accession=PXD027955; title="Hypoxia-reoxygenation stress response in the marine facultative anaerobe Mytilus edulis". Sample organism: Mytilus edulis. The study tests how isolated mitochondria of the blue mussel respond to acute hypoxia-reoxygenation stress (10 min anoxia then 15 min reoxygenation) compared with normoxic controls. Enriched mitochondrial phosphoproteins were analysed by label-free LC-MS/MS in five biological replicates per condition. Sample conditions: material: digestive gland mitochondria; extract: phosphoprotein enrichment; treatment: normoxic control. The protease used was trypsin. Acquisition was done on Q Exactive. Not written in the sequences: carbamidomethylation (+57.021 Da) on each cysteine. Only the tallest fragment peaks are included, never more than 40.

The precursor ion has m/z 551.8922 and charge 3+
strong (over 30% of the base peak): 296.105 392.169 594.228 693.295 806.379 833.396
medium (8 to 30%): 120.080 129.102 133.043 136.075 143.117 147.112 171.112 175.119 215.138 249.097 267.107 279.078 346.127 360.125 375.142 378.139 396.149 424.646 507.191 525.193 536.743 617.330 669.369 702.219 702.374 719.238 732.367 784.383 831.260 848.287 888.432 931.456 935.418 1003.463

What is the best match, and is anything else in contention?
1) CYEEHEIVSDCGR - 0.99

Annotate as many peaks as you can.
m/z 175.119: y1
m/z 392.169: y3
m/z 507.191: y4
m/z 594.228: y5
m/z 693.295: y6
m/z 806.379: y7
m/z 935.418: y8
m/z 536.743: y9^2
m/z 719.238: b5
m/z 360.125: b5^2
m/z 848.287: b6
m/z 424.646: b6^2
m/z 375.142: y3-NH3
m/z 133.043: a1
m/z 296.105: a2
m/z 249.097: internal EH-H2O
m/z 267.107: internal EH
m/z 378.139: internal EEH-H2O
m/z 396.149: internal EEH
m/z 525.193: internal EEHE
m/z 136.075: imm Y

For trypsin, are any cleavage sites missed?
No missed cleavages.

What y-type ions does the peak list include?
y1, y3, y4, y5, y6, y7, y8 and y9.

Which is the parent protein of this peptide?
COX assembly mitochondrial protein (MEDL_696, A0A8S3PNI6), residues 66 to 78.